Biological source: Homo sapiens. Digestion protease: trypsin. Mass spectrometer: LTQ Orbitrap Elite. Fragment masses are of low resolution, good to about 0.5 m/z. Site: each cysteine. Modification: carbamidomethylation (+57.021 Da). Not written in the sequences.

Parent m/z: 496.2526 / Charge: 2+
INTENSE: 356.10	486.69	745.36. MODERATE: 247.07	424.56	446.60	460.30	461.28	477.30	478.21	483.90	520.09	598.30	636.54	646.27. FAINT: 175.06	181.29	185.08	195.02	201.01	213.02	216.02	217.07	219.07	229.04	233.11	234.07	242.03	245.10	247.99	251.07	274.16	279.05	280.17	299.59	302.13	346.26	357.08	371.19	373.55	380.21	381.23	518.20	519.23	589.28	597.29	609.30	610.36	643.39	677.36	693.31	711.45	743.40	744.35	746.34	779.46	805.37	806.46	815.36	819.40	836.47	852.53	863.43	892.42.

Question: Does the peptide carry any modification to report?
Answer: Yes (a heavy SILAC label on K9).

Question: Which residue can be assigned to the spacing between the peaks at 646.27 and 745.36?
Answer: It works out to 99.09, which fits valine (V) (residue mass 99.07).

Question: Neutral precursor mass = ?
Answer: Subtract 1.00728 from the m/z and multiply the result by 2: 990.491 Da.

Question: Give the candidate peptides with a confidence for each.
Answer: VFVGGDDFK[+8.0142]
Est. probability: 99%
Other candidates: n/a

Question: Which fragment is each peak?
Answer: a2 219.07; b2 247.07; y2 302.13; b3 346.26; y7²⁺ 373.55; y8²⁺ 446.60; b5 460.30; y5 589.28; y6 646.27; y7 745.36; y7+i 746.34; b8-H2O 819.40

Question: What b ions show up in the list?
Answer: b2, b3 and b5.

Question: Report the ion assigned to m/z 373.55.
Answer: The ion y7²⁺ accounts for m/z 373.55: the last 7 residues (VGGDDFK), charge 2+.

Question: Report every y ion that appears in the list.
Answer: y2, y5, y6, y7 and y8.

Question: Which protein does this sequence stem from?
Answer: Inositol-3-phosphate synthase 1 (ISYNA1, Q9NPH2), residues 297 to 305.